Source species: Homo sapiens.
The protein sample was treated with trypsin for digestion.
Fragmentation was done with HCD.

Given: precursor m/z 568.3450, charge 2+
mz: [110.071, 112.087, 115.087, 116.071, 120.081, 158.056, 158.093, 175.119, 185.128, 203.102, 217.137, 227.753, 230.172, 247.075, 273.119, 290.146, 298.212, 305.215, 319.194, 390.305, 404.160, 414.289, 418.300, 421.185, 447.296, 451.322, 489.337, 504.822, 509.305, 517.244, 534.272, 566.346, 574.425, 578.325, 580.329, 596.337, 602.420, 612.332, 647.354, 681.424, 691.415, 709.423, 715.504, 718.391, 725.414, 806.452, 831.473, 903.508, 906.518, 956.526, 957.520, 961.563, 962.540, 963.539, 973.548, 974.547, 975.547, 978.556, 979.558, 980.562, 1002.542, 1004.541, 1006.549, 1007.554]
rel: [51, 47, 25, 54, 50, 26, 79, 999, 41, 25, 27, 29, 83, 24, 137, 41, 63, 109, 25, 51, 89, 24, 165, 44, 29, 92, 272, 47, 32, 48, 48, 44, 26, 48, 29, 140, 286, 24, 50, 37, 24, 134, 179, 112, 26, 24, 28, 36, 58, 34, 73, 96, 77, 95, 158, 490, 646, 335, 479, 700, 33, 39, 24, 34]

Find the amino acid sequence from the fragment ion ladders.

The precursor appears at m/z 568.3450 with charge 2+; its neutral mass is 1134.675 Da.

Series: y; read from: C-terminus; start: water plus a proton (19.018):
y1 175.119: +156.101 = R
y2 290.146: +115.027 = D
y3 421.185: +131.039 = M
y4 534.272: +113.087 = L/I
y5 647.354: +113.082 = L/I
y6 718.391: +71.037 = A
From the final y ion to the whole peptide (MH+): 417.29 = L/I with the terminal +304.21

b fragments, read from the N-terminus, starting with one proton (1.007):
b1 418.300: +417.293 = L/I with the terminal +304.21
b2 489.337: +71.037 = A
b3 602.420: +113.083 = L/I
b4 715.504: +113.084 = L/I
b6 961.563: +246.059 = a gap that could be D + M
What is left from the last b ion to MH+ less water: 156.11 = R

It matches [TMTpro]-LAILMDR, which is 1134.676 Da by calculation. The mass differences alone cannot distinguish L from I.

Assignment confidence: 99%
Fragment assignments: [(112.087, "immonium R-NH3"), (158.093, "y1-NH3"), (175.119, "y1"), (273.119, "y2-NH3"), (290.146, "y2"), (298.212, "internal AIL"), (305.215, "whole tag"), (390.305, "a1"), (404.160, "y3-NH3"), (418.300, "b1"), (421.185, "y3"), (489.337, "b2"), (517.244, "y4-NH3"), (534.272, "y4"), (574.425, "a3"), (602.420, "b3"), (647.354, "y5"), (715.504, "b4"), (718.391, "y6"), (961.563, "b6")]